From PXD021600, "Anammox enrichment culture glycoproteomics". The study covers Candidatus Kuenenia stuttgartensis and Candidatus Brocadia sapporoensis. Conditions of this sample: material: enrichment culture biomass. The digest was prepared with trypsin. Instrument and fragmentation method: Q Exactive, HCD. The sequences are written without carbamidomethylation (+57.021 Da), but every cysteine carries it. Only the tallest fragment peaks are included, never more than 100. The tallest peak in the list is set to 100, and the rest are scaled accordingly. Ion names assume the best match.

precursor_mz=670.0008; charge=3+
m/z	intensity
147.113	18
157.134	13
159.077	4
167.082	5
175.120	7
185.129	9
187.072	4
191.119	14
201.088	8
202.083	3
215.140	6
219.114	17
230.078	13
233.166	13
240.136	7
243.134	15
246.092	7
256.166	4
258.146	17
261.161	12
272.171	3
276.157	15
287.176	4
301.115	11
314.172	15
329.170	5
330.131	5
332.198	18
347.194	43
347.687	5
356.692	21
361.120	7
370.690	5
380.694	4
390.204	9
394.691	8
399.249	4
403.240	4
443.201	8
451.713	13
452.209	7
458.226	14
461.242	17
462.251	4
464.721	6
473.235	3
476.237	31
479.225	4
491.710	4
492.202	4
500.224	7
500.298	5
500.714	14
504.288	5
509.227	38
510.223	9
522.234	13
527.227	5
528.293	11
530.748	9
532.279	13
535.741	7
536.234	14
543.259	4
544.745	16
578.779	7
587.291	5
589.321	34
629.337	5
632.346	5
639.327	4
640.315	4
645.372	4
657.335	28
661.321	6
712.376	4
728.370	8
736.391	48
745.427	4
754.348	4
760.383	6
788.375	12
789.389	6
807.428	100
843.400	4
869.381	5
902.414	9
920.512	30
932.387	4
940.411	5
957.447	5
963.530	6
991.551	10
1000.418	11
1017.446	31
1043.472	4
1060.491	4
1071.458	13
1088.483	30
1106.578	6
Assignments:
147.113: y1
276.157: y2
347.194: y3
476.237: y4
589.321: y5
736.391: y6
807.428: y7
920.512: y8
991.551: y9
1106.578: y10
399.249: b3
528.293: b4
657.335: b5
329.170: b5^2
788.375: b6
394.691: b6^2
902.414: b7
451.713: b7^2
1017.446: b8
509.227: b8^2
1088.483: b9
544.745: b9^2
258.146: y2-18
458.226: y4-18
639.327: b5-18
443.201: b7-17^2
1000.418: b8-17
500.224: b8-18^2
500.714: b8-17^2
1071.458: b9-17
535.741: b9-18^2
536.234: b9-17^2
500.298: a4
629.337: a5
760.383: a6
1060.491: a9
157.134: internal AI-28
159.077: internal DA-28
185.129: internal AI
187.072: internal DA
191.119: internal AF-28
201.088: internal EA
202.083: internal ND-28
215.140: internal LE-28
219.114: internal AF
230.078: internal ND
233.166: internal FL-28
243.134: internal LE
246.092: internal MN
256.166: internal AIA
261.161: internal FL
301.115: internal NDA
314.172: internal LEA
330.131: internal EAE
332.198: internal IAF
361.120: internal MND
390.204: internal FLE
461.242: internal AFLE
Candidate: RKNEEMNDAIAFLEAEK [0.99]
Chemical formula: C85H138N24O30S
Mass error: +3.7 ppm
Explained intensity: 79%
Bond coverage: 14 of 16
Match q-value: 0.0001
From protein: Uncharacterized protein (KsCSTR_14590, Q1Q1C8)
Location: 99-115
Protein's organism: Kuenenia stuttgartiensis
Measured neutral mass: 2006.981 Da